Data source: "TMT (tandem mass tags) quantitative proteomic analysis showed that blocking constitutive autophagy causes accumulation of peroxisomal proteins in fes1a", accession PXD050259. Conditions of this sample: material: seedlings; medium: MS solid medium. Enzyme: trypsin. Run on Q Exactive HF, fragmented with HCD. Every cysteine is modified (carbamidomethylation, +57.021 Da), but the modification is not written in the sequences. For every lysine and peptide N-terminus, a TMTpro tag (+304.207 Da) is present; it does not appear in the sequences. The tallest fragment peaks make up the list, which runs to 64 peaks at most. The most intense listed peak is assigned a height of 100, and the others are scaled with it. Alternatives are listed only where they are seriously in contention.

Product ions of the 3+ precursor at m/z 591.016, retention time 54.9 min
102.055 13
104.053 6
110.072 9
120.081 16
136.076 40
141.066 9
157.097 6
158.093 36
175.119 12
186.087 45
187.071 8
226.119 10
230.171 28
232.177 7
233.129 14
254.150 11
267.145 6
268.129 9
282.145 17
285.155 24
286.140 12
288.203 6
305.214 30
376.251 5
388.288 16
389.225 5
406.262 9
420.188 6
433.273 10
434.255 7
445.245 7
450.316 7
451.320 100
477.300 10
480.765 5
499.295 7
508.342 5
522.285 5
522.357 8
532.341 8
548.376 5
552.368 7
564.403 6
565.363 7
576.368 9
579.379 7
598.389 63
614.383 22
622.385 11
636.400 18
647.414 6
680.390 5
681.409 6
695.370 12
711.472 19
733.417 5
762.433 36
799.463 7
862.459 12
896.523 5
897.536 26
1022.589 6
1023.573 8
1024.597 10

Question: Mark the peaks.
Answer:
451.320,y1
522.357,y2
579.379,y3
636.400,y4
799.463,y5
896.523,y6
406.262,b1
477.300,b2
576.368,b3
762.433,b5
548.376,a3
186.087,int(GGA)
286.140,int(VAD)
136.076,imm. Y
305.214,tag ion

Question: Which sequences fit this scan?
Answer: TAVADIPYGGAK, very high